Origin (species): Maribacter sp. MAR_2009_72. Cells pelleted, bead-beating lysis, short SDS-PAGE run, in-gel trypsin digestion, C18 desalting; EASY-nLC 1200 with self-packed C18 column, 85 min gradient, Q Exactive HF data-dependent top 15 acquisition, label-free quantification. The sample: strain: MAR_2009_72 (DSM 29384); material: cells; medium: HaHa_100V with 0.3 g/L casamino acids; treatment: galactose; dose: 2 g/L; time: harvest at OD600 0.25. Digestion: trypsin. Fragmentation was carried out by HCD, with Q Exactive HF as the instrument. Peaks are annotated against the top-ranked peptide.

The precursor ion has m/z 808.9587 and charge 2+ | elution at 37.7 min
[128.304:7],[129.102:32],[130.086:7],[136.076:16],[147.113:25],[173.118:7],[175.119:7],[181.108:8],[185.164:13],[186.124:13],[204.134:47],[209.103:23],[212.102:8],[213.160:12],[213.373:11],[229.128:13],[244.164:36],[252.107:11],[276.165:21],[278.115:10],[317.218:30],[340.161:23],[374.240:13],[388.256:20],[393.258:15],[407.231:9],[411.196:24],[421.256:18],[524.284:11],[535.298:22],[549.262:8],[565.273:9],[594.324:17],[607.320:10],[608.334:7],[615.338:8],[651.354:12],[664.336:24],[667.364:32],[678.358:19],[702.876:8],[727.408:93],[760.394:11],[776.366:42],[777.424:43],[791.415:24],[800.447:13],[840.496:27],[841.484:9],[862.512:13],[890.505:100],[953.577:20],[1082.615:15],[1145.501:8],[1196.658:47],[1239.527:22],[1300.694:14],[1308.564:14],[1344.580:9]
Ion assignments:
147.11,y1+ +K
204.13,y2+ +G
317.22,y3+ +I
388.26,y4+ +A
727.41,y7+ +PNQ
840.50,y8+ +L
953.58,y9+ +L
1082.62,y10+ +E
1196.66,y11+ +N
667.36,y12++ +H
702.88,y13++ +A
213.16,b2+ +VL
421.26,b4+ +AH
535.30,b5+ +N
664.34,b6+ +E
777.42,b7+ +L
890.51,b8+ +L
615.34,b11++ +PNQ
1300.69,b12+ +A
129.10,y1-H2O+
130.09,y1-NH3+
186.12,y2-H2O+
760.39,b7-NH3+
185.16,a2+
393.26,a4+
862.51,a8+
800.45,parent-NH3++
181.11,internal AH-CO
209.10,internal AH
212.10,internal PN
252.11,internal HN
340.16,internal PNQ
411.20,internal PNQA
524.28,internal PNQAI
What it could be:
* VLAHNELLPNQAIGK (0.99)
Mods: none
Chemical formula: C72H121N21O21
Theoretical neutral mass: 1615.9046 Da
Intensity explained: 70%
Bond coverage: 11 of 14
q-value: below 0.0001
Residues whose order the peaks leave open: V1-L2, P9-Q11